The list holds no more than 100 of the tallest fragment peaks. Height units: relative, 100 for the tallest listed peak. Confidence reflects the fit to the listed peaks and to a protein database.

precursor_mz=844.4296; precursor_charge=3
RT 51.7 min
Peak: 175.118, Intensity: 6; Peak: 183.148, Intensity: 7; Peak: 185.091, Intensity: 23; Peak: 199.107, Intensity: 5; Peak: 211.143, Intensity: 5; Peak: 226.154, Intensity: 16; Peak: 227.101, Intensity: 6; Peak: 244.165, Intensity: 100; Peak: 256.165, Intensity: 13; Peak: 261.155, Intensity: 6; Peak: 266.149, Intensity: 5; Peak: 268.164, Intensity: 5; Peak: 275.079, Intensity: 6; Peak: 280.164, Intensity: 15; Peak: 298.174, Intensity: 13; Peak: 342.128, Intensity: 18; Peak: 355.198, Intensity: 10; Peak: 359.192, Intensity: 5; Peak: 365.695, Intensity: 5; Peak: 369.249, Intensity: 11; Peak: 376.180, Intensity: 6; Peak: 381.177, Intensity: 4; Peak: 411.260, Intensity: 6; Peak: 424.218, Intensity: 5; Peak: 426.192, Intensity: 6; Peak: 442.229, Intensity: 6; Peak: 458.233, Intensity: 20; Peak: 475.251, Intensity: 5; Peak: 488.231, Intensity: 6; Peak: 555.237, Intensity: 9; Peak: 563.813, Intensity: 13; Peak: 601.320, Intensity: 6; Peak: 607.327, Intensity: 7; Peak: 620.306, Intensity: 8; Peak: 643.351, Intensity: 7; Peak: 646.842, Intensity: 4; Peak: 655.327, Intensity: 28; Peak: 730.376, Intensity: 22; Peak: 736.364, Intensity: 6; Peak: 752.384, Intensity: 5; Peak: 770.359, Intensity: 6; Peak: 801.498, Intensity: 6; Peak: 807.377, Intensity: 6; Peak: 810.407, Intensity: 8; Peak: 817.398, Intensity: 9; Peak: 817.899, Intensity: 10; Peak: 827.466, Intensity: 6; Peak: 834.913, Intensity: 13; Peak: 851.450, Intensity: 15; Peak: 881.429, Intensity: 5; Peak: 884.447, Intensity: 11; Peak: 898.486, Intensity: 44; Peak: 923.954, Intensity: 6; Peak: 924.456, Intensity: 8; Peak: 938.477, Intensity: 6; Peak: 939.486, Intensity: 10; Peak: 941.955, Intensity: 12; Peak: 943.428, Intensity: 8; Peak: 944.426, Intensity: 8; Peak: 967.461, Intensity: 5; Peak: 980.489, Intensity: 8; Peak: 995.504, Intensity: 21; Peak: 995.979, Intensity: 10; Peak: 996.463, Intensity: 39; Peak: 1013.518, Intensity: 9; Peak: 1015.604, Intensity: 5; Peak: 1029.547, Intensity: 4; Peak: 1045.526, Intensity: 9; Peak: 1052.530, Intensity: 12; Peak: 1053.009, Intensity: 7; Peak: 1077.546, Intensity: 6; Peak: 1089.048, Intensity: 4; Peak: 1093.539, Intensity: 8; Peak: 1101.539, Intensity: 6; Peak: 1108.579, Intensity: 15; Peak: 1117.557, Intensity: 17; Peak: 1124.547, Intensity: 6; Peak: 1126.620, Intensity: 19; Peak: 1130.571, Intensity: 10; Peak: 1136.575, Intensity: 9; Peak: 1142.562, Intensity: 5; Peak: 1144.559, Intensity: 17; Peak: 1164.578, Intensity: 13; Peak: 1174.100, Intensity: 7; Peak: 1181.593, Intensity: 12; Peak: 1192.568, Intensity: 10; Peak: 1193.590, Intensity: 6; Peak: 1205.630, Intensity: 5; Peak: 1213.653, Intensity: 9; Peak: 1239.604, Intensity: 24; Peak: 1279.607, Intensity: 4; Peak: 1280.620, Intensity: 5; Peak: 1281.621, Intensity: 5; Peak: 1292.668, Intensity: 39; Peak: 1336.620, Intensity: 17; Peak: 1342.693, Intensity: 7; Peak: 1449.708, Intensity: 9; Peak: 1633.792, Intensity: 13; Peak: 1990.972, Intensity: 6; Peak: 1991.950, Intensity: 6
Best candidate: SPLGSPDRPWAKPEDPSLLEDPK, 0.99
PTMs: none
Chemical formula: C113H175N29O37
Monoisotopic mass: 2530.2704 Da
Mass error: -1.3 ppm
Intensity explained: 53%
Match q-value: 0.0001
Precursor neutral mass: 2530.267 Da
Termini: one end was not made by the enzyme
Residues whose order the peaks leave open: S1-P2, P6-D7, P9-W10, P16-L18, P22-K23
Peaks accounted for: 244.165: y2 | 359.192: y3 | 488.231: y4 | 601.320: y5 | 898.486: y8 | 1013.518: y9 | 1142.562: y10 | 1239.604: y11 | 620.306: y11²⁺ | 939.486: y16²⁺ | 1045.526: y18²⁺ | 1089.048: y19²⁺ | 1117.557: y20²⁺ | 1174.100: y21²⁺ | 185.091: b2 | 298.174: b3 | 355.198: b4 | 442.229: b5 | 810.407: b8 | 1093.539: b10 | 1164.578: b11 | 1292.668: b12 | 646.842: b12²⁺ | 1633.792: b15 | 817.398: b15²⁺ | 1144.559: b21²⁺ | 226.154: y2-H2O | 995.504: y9-H2O | 1124.547: y10-H2O | 280.164: b3-H2O | 424.218: b5-H2O | 1136.575: a11 | 183.148: internal PL-CO | 199.107: internal PE-CO | 211.143: internal PL | 227.101: internal PE | 268.164: internal PLG | 342.128: internal PED | 411.260: internal PSLL | 655.327: internal PSLLED | 817.899: b15²⁺+i

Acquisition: Sample: Homo sapiens. Experimental condition: material: saliva. Cleaved with trypsin. The measurements used Q Exactive as the mass spectrometer and HCD for fragmentation.